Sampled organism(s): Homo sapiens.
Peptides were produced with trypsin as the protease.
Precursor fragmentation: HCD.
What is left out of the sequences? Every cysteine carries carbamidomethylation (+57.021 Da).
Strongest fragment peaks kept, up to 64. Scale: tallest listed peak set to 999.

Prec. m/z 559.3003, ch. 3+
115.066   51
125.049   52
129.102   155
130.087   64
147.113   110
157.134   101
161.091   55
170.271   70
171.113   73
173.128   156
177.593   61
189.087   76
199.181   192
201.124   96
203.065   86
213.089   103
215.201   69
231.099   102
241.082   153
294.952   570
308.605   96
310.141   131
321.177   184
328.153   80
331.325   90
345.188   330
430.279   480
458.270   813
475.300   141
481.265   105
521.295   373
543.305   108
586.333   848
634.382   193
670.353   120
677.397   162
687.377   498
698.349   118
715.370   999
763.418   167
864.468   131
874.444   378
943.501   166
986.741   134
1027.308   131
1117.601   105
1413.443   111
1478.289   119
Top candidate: RTSIQEPTEISLSSK
Posterior probability: 0.99
Elemental formula: C70H122N20O27; Precursor error: +0.1 ppm; Share of listed intensity explained: 67%; Backbone bonds with an ion: 10 of 14; Neutral mass: 1674.879 Da
Peak identities:
  147.11 y(1)
  321.18 y(3)
  161.09 y(3) 2+
  521.30 y(5)
  634.38 y(6)
  763.42 y(7)
  864.47 y(8)
  481.27 y(9) 2+
  345.19 b(3)
  458.27 b(4)
  586.33 b(5)
  715.37 b(6)
  129.10 y(1)-H2O
  130.09 y(1)-NH3
  943.50 y(9)-H2O
  698.35 b(6)-NH3
  430.28 a(4)
  687.38 a(6)
  173.13 internal SI-CO
  189.09 internal TS
  201.12 internal SI
  213.09 internal TE-H2O
  231.10 internal TE
  310.14 internal EPT-H2O
  328.15 internal EPT